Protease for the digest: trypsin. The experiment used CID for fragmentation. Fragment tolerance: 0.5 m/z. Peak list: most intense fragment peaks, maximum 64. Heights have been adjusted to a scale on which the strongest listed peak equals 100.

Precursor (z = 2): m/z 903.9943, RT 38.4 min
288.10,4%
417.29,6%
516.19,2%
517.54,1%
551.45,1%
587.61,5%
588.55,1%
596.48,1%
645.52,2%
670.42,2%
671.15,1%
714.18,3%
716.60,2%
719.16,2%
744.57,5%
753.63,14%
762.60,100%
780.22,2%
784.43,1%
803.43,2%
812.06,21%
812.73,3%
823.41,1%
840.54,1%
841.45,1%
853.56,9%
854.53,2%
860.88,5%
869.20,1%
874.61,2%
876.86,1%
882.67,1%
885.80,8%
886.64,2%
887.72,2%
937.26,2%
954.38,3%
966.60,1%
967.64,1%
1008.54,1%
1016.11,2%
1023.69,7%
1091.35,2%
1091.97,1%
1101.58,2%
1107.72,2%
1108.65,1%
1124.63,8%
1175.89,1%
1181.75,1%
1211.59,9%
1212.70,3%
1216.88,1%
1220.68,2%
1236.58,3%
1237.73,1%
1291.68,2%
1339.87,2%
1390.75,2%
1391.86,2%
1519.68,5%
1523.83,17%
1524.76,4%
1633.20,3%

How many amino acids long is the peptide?
The peptide is 18 residues long.

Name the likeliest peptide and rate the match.
AIVPSGASTGIHEAVELR
Confidence: near certain, 99%

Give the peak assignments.
288.10 = y2, 417.29 = y3, 587.61 = y5, 588.55 = y5 isotope, 670.42 = y13++, 714.18 = y14++, 716.60 = y6, 753.63 = y15-H2O++, 762.60 = y15++, 812.06 = y16++, 853.56 = y7, 854.53 = y7 isotope, 954.38 = b11, 1023.69 = y9, 1107.72 = y10-NH3, 1108.65 = y10-NH3 isotope, 1124.63 = y10, 1211.59 = y11, 1212.70 = y11 isotope, 1519.68 = b16, 1523.83 = y15, 1524.76 = y15 isotope

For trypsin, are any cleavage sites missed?
No missed sites.

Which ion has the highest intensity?
You are looking at y15++ at m/z 762.60, which corresponds to the last 15 residues (PSGASTGIHEAVELR), charge 2+.

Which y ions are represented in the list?
y2, y3, y5, y6, y7, y9, y10, y11, y13, y14, y15 and y16.

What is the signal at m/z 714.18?
What appears at m/z 714.18 is y14++, namely the last 14 residues (SGASTGIHEAVELR), charge 2+.